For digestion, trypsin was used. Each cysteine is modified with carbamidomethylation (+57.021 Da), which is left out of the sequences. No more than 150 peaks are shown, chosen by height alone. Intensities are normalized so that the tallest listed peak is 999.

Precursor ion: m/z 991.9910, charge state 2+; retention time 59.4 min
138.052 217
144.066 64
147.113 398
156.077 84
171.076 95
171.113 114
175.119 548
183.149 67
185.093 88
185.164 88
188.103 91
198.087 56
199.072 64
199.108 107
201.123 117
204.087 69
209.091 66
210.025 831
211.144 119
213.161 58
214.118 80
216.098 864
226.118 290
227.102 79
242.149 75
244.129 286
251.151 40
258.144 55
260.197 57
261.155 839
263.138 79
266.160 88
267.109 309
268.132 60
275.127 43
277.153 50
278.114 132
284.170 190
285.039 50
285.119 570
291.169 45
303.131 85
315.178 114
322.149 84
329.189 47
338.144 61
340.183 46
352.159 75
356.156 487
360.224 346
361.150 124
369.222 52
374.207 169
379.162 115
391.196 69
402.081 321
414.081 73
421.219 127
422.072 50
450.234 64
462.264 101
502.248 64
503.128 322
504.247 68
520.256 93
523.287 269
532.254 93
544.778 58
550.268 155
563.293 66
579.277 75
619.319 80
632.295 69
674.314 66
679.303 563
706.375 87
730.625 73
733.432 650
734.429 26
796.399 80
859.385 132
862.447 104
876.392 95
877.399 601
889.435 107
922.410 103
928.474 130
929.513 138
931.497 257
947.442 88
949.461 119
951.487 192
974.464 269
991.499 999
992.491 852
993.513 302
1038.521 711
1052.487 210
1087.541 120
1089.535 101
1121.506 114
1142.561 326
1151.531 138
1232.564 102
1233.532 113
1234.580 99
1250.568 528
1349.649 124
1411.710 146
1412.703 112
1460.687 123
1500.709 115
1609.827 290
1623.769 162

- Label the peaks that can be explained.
  y1 +K 147.11, y2 +N 261.16, y3 +V 360.22, y4 +Y 523.29, y6 +PI 733.43, y12 1411.71, y12²⁺ 706.38, y14 +PT 1609.83, b2 +NT 216.10, b3 +S 303.13, b12 1250.57, b13²⁺ +P 674.31, b14 +I 1460.69, b15 +Y 1623.77, y2-NH3 244.13, y14-H2O²⁺ 796.40, b2-H2O 198.09, b2-NH3 199.07, b3-H2O 285.12, b4-H2O 356.16, b9-NH3 876.39, b10-H2O 974.46, b12-H2O 1232.56, b12-NH3 1233.53, a2 188.10, int(PSH) 322.15, int(PIY) 374.21, int(PSHV) 421.22, int(PTPSHV) 619.32, int(PSHVEE) 679.30, y6 M+1 734.43, y12 M+1 1412.70

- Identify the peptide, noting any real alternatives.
  NTSAPTPSHVEEPIYVNK
Confidence: very high

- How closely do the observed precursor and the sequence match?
  Referenced to the computed m/z of 991.9945, the error is -3.6 ppm.

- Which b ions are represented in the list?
  b2, b3, b12, b13, b14 and b15.

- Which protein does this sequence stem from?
  Putative 4.1 G protein (A0A3Q0KDW0), residues 15 to 32.